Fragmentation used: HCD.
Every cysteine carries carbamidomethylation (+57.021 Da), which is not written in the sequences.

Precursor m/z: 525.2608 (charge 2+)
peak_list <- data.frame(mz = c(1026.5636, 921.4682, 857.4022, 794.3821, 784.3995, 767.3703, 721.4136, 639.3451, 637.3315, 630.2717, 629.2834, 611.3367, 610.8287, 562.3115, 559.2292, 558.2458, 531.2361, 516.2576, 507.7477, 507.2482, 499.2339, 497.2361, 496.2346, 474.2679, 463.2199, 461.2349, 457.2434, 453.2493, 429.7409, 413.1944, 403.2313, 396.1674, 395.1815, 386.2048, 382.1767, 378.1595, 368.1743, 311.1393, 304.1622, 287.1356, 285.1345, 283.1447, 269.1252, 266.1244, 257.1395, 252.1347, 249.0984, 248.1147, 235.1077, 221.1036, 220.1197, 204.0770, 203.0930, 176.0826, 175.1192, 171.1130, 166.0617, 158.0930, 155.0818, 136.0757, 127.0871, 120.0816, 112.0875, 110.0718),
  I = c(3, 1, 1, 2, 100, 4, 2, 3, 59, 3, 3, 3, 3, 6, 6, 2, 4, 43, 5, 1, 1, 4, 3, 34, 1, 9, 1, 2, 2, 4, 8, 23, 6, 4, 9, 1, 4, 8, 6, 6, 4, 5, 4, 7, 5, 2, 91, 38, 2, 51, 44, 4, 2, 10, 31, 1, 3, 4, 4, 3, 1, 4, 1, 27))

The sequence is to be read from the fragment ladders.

The neutral mass is 1048.507 Da for the 2+ precursor at m/z 525.2608.

y-ion series, C-terminus onward, starting at 19.018 (water plus a proton):
y1 175.1192: +156.1014 = R
y2 304.1622: +129.0430 = E
y3 403.2313: +99.0691 = V
y4 474.2679: +71.0366 = A
y5 637.3315: +163.0636 = Y
y6 784.3995: +147.0680 = F
y7 921.4682: +137.0687 = H
Last y ion to MH+: 128.05 = Q

b ladder (N-terminus first), start = proton (1.007):
b2 266.1244: +265.1171 = possibly H + Q (order not shown)
b3 413.1944: +147.0700 = F

The matching sequence is QHFYAVER, which has a calculated mass of 1048.509 Da.

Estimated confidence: almost certain, 99%
Labelled peaks:
110.0718,Imm-H
112.0875,Imm-R-17
120.0816,Imm-F
136.0757,Imm-Y
158.0930,y1-17
171.1130,AV internal
175.1192,y1
235.1077,YA internal
248.1147,b2-18
249.0984,b2-17
257.1395,HF-28 internal
266.1244,b2
283.1447,FY-28 internal
285.1345,HF internal
287.1356,y2-17
304.1622,y2
311.1393,FY internal
382.1767,FYA internal
386.2048,y3-17
395.1815,b3-18
396.1674,b3-17
403.2313,y3
413.1944,b3
457.2434,y4-17
461.2349,y7^2
463.2199,YAVE internal
474.2679,y4
516.2576,prec-18^2
558.2458,b4-18
559.2292,b4-17
629.2834,b5-18
630.2717,b5-17
637.3315,y5
767.3703,y6-17
784.3995,y6
857.4022,b7-18
921.4682,y7